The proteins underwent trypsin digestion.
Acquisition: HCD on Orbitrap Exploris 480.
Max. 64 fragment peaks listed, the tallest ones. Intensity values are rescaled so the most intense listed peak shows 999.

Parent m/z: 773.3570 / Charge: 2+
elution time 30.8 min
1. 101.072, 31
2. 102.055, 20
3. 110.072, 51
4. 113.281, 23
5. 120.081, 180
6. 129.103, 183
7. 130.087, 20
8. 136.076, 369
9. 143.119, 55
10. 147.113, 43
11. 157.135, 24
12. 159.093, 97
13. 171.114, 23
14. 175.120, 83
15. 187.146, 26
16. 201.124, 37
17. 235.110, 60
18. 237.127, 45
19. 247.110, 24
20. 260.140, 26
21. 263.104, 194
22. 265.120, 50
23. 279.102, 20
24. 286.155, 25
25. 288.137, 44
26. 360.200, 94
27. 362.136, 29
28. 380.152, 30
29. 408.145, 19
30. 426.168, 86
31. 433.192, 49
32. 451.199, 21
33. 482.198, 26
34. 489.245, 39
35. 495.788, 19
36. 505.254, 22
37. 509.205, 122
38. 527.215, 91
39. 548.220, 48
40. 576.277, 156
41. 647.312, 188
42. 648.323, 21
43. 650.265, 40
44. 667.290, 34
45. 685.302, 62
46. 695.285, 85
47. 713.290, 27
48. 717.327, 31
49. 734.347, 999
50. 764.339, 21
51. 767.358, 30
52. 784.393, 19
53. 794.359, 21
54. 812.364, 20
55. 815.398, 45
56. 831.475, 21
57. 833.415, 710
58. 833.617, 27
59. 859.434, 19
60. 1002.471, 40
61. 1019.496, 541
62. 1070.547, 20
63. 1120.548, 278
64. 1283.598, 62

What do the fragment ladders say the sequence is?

The precursor m/z of 773.3570 at charge 2+ translates to a neutral mass of 1544.699 Da.

y series (read from the C-terminus; start 19.018, water plus a proton):
y1 175.120: +156.102 = R
y3 360.200: +185.080 = a gap consistent with A + N, or G + Q
y4 489.245: +129.045 = E
y5 576.277: +87.032 = S
y6 647.312: +71.035 = A
y7 734.347: +87.035 = S
y8 833.415: +99.068 = V
y9 1019.496: +186.081 = W
y10 1120.548: +101.052 = T
y11 1283.598: +163.050 = Y
What remains between the final y ion and the whole peptide (MH+)? 262.11 = a gap consistent with D + F

b-ion ladder, read starting at the N-terminus, from a single proton (1.007):
b2 263.104: +262.097 = a gap consistent with D + F, or M + M
b3 426.168: +163.064 = Y
b4 527.215: +101.047 = T
b5 713.290: +186.075 = W
b6 812.364: +99.074 = V

Combined: <gap 262.097>YTWVSASE<gap 185.080>R. These steps give only the mass of each gap.

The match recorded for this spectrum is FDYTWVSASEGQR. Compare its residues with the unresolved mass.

Gap 262.097 -> FD (262.095)
Gap 185.080 -> GQ (185.080)
The whole peptide comes to 1544.690 Da, against 1544.699 measured.

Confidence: near certain
Assigned peaks: y7 734.347; y8 833.415; y9 1019.496; immonium Y 136.076; y10 1120.548; b2 263.104; y6 647.312; immonium F 120.081; y5 576.277; b4-H2O 509.205; immonium W 159.093; y3 360.200; b4 527.215; b3 426.168; b5-H2O 695.285; y1 175.120; y11 1283.598; a5 685.302; a2 235.110; YT internal 265.120; YTW-H2O internal 433.192; YT-CO internal 237.127; y8-H2O 815.398; TW internal 288.137; y9-NH3 1002.471; y4 489.245; y7-NH3 717.327; immonium Q 101.072; b5 713.290; TW-CO internal 260.140; y2-NH3 286.155; YT-H2O internal 247.110; b6-H2O 794.359; YTW internal 451.199; DY internal 279.102; b6 812.364; immonium E 102.055